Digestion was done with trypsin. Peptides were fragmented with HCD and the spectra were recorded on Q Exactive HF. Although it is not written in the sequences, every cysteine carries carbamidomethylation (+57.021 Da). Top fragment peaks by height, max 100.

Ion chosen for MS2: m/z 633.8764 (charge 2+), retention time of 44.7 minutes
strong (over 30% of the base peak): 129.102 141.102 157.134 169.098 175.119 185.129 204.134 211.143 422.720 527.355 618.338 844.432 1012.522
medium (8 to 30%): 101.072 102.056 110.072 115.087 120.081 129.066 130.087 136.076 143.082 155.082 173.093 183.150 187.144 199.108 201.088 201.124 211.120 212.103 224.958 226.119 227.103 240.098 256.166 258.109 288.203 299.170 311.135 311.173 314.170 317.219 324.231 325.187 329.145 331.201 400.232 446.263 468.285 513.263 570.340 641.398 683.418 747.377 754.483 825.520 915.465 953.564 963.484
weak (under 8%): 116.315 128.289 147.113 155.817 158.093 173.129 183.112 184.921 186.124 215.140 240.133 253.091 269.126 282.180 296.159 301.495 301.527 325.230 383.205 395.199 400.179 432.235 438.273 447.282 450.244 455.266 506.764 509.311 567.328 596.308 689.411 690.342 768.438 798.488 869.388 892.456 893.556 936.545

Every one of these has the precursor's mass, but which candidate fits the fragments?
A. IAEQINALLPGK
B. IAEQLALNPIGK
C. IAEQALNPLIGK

Choose C, IAEQALNPLIGK. Count of matched b and y ions: 7 for A, 8 for B and 10 for C.

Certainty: 0.99
Matched peaks:
* 101.072 = immonium Q
* 102.056 = immonium E
* 129.102 = y1-H2O+
* 130.087 = y1-NH3+
* 147.113 = y1+
* 157.134 = a2+
* 185.129 = b2+
* 186.124 = y2-H2O+
* 204.134 = y2+
* 296.159 = b3-H2O+
* 299.170 = internal ALN
* 311.135 = internal AEQ-H2O
* 314.170 = b3+
* 317.219 = y3+
* 324.231 = internal PLI
* 325.187 = internal LNP
* 329.145 = internal AEQ
* 438.273 = internal LNPL
* 513.263 = b5+
* 527.355 = y5+
* 641.398 = y6+
* 754.483 = y7+
* 825.520 = y8+
* 936.545 = y9-NH3+
Another precursor seems to contribute: AALPAPESVAWR, 2+, precursor 634.35. Ions: b2+ 143.082, y1+ 175.119, b3+ 256.166, y3+ 432.235, y5+ 618.338, y6+ 747.377, y7+ 844.432, y8+ 915.465, y9+ 1012.522